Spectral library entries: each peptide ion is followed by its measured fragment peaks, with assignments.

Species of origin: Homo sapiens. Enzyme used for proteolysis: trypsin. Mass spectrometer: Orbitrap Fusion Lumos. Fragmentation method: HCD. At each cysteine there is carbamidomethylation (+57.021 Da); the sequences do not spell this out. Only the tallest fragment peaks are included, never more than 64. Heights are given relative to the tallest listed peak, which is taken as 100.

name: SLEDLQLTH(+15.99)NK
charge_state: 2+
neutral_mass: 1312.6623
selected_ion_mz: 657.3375
MZ: [129.102, 133.061, 136.076, 138.055, 147.113, 159.092, 168.065, 171.077, 173.128, 175.119, 186.124, 187.071, 197.092, 201.123, 204.087, 204.098, 214.119, 232.140, 242.150, 245.077, 261.156, 274.092, 300.119, 313.187, 315.147, 330.166, 344.145, 358.161, 397.183, 414.209, 416.261, 427.183, 445.193, 458.188, 515.258, 530.285, 557.255, 558.277, 595.321, 599.213, 602.327, 626.308, 628.342, 632.325, 645.357, 659.348, 677.288, 711.416, 733.281, 738.390, 739.376, 756.402, 758.416, 761.276, 780.287, 798.299, 839.476, 869.487, 887.459, 984.512, 1002.486, 1095.544, 1101.555, 1113.554]
RelativeIntensity: [9.6, 19.0, 18.5, 10.3, 8.2, 23.3, 9.1, 7.8, 98.5, 11.9, 10.2, 12.2, 9.8, 55.2, 14.9, 14.9, 59.0, 7.6, 7.2, 16.3, 11.0, 17.7, 7.8, 9.2, 9.0, 9.9, 14.3, 7.6, 10.3, 22.4, 9.7, 10.4, 24.5, 10.4, 47.4, 8.4, 10.1, 8.8, 12.9, 7.7, 15.2, 15.4, 62.0, 10.2, 7.7, 100.0, 11.1, 14.9, 8.8, 15.7, 39.2, 23.4, 44.2, 19.7, 7.9, 9.9, 8.0, 21.2, 26.3, 28.1, 58.7, 8.9, 30.2, 29.7]
assignment: ["y1-H2O", null, null, null, "y1", null, null, null, "a2", null, null, null, null, "b2", null, null, null, null, "internal LQ", "internal ED", "y2", null, null, null, null, "b3", null, "internal LED", "y3-NH3", "y3", null, "b4-H2O", "b4", null, "y4", "a5", null, "b5", null, null, null, null, "y5", null, null, null, null, null, null, "y6-H2O", "y6-NH3", "y6", null, null, null, null, null, "y7", null, "y8", null, "y9-H2O", null, "y9"]
Estimated probability: 0.90

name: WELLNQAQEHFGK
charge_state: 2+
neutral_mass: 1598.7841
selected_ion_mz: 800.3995
MZ: [120.081, 129.102, 130.065, 136.076, 147.113, 159.092, 170.060, 199.180, 204.134, 216.102, 225.102, 227.175, 243.110, 243.133, 253.097, 270.123, 271.108, 285.134, 288.134, 299.102, 316.129, 351.202, 358.160, 384.191, 412.186, 429.213, 470.253, 488.262, 529.754, 542.298, 586.296, 599.296, 613.272, 617.305, 642.838, 656.341, 707.361, 708.305, 727.353, 728.338, 745.362, 783.374, 791.887, 816.400, 827.393, 855.367, 926.450, 927.433, 934.476, 944.458, 968.459, 1023.466, 1040.490, 1041.479, 1058.501, 1081.547, 1154.558, 1171.585, 1182.553, 1249.599, 1267.646, 1284.669, 1396.676, 1413.711]
RelativeIntensity: [6.5, 5.4, 9.1, 4.2, 4.5, 27.0, 7.3, 7.6, 15.3, 18.1, 6.9, 4.4, 6.1, 7.7, 4.2, 4.0, 5.0, 4.5, 21.4, 15.2, 100.0, 21.8, 4.1, 5.8, 7.1, 48.6, 4.1, 26.3, 7.2, 4.7, 7.4, 4.6, 4.5, 14.9, 18.8, 4.1, 5.0, 6.3, 5.6, 6.8, 15.4, 6.0, 15.9, 36.1, 4.0, 7.2, 5.6, 13.8, 5.4, 18.5, 5.1, 4.0, 5.1, 12.6, 75.0, 5.0, 4.7, 43.0, 4.5, 4.7, 5.7, 35.7, 5.5, 6.3]
assignment: ["Imm-F", "y1-H2O", null, null, "y1", "Imm-W", null, "internal LL-CO", "y2", null, null, "internal LL", "internal NQ", "internal EL", null, null, null, "internal HF", "a2", null, "b2", "y3", null, null, null, "b3", "y4-H2O", "y4", "y9²⁺", "b4", "y10²⁺", "y5-H2O", null, "y5", "y11²⁺", "b5", "y12²⁺", null, "b12²⁺", "y6-NH3", "y6", null, "parent-NH3²⁺", "y7", null, null, "y8-H2O", "y8-NH3", null, "y8", null, null, "y9-H2O", "y9-NH3", "y9", null, "y10-NH3", "y10", null, "b10", "y11-NH3", "y11", "b11", "y12"]
Estimated probability: 0.99